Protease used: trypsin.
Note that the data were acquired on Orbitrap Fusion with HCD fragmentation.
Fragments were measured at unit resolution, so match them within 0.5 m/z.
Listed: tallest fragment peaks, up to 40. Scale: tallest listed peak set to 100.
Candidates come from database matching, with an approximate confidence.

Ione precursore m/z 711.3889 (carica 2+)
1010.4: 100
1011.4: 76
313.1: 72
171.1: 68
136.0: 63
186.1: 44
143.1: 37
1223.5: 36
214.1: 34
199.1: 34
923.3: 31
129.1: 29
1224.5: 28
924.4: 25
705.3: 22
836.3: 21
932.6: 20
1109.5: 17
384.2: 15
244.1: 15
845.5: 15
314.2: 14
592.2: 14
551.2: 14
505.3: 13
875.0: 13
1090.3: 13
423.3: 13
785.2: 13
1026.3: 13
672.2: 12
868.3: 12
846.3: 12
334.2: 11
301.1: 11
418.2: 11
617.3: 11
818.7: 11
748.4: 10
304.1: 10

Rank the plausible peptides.
VVNVSSMLSSSALK
Estimated confidence: 99%

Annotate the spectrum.
- 129.1: y1-H2O
- 171.1: a2
- 199.1: b2
- 313.1: b3
- 384.2: a4
- 418.2: y4
- 505.3: y5
- 592.2: y6
- 705.3: y7
- 836.3: y8
- 923.3: y9
- 1010.4: y10
- 1011.4: y10 iso1
- 1109.5: y11
- 1223.5: y12
- 1224.5: y12 iso1

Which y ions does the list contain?
y4, y5, y6, y7, y8, y9, y10, y11 and y12.

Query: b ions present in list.
b2 and b3.

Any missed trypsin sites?
Zero.